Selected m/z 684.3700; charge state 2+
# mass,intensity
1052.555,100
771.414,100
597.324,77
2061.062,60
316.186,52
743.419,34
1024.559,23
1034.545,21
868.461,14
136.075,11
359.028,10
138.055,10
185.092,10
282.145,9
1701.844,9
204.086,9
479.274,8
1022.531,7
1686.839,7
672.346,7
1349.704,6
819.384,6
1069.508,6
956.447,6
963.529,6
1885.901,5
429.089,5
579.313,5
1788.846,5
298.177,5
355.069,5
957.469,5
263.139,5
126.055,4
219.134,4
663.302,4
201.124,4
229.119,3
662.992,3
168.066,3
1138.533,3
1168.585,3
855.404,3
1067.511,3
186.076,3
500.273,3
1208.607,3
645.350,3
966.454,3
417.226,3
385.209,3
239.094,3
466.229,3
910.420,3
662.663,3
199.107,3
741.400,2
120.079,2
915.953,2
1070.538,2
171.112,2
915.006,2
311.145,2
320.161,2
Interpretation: YPRPASVPPSPSL
Reliability: secure
PTMs: none; Elemental formula: C63H98N16O18; Theoretical neutral mass: 1366.7245 Da; Precursor mass error: +0.7 ppm; Explained intensity: 66%; Bond coverage: 6 of 12; From protein: Glycogen [starch] synthase, muscle (GYS1, P13807); Residues: 636-648; Residues whose order the peaks leave open: Y1-R3, P4-S6, P9-S10, S12-L13
Ion assignments:
m/z 219.134: y2
m/z 316.186: y3
m/z 500.273: y5
m/z 597.324: y6
m/z 417.226: b3
m/z 672.346: b6
m/z 771.414: b7
m/z 868.461: b8
m/z 1052.555: b10
m/z 201.124: y2-H2O
m/z 298.177: y3-H2O
m/z 385.209: y4-H2O
m/z 579.313: y6-H2O
m/z 1034.545: b10-H2O
m/z 743.419: a7
m/z 1024.559: a10
m/z 185.092: internal PS
m/z 282.145: internal PPS
m/z 466.229: internal PPSPS
m/z 136.075: Y immonium

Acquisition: In terms of species, the sample is from Homo sapiens. Recorded for this sample: strain: C1R.B*07:02; material: B-lymphoblastoid cells; genotype: transfected with HLA-B*07:02; treatment: uninfected; extract: HLA class I peptides immunopurified with W6/32 antibody; fraction: pool 5. Data were acquired on peptides that had not been treated with a protease. Instrument: Q Exactive.